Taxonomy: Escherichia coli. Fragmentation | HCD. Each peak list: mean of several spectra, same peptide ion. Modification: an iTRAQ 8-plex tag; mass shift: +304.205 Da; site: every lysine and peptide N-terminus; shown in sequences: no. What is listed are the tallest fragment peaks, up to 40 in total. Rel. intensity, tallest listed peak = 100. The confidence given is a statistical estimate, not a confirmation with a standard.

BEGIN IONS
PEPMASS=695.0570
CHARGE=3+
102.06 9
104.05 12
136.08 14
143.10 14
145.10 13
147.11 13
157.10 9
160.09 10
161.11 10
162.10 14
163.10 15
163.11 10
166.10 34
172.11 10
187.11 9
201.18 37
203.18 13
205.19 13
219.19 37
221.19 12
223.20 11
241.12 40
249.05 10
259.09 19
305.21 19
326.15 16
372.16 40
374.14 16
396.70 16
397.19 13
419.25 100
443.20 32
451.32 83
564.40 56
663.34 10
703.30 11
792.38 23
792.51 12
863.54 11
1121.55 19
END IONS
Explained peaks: E immonium = 102.06, M immonium = 104.05, intact tag = 305.21, internal-PM(ox)E = 374.14, b1 = 419.25, y1 = 451.32, y2 = 564.40, b3 = 663.34, internal-PM(ox)ELTD = 703.30, b4 = 792.38, y4 = 792.51, y5 = 863.54, b7 = 1121.55
Assignment: NPM(ox)ELTDVADLLK
Est. probability: 99%
Modified residues: oxidation on M3
Formula: C77[13C]14H155N21[15N]2O29S
Calculated mass: 2082.1492 Da
Intensity explained: 44%
Bond coverage: 8 of 12
From protein: Aspartate--tRNA ligase (aspS, P21889)
Position in protein: 288-300